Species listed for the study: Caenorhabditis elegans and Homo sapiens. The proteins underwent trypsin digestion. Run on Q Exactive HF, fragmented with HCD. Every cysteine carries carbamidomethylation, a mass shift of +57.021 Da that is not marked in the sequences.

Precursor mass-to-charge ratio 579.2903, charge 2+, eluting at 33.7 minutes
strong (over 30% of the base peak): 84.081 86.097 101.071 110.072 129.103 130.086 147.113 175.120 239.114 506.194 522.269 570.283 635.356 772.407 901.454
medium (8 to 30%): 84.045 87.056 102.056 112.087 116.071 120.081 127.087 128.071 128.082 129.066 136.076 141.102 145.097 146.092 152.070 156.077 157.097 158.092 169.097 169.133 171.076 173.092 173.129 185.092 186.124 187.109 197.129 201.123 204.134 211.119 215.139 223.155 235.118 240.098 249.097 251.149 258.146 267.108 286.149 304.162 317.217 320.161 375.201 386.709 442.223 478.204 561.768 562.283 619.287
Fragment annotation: y1 +R = 175.120, y2 +E = 304.162, y3 +A = 375.201, y4 +F = 522.269, y5 +I = 635.356, y6 +H = 772.407, y6²⁺ = 386.709, y7 +E = 901.454, y1-NH3 = 158.092, y2-H2O = 286.149, y7-H2O²⁺ = 442.223, b2-H2O = 239.114, b2-NH3 = 240.098, b5-NH3 = 619.287, a1 = 101.071, precursor-H2O²⁺ = 570.283, int HI-CO = 223.155, int EH-H2O = 249.097, int HI = 251.149, int EH = 267.108, Imm-E-H2O = 84.045, Imm-L/I = 86.097, Imm-E = 102.056, Imm-H = 110.072, Imm-R-NH3 = 112.087, Imm-F = 120.081
What it could be:
  QQEHIFAER	almost certain
Molecular formula: C50H76N16O16 | Mass error: +3.0 ppm | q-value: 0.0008 | Source protein: cGMP-dependent protein kinase egl-4 (egl-4, O76360) | Taxon: Caenorhabditis elegans | Order not shown by the fragments: none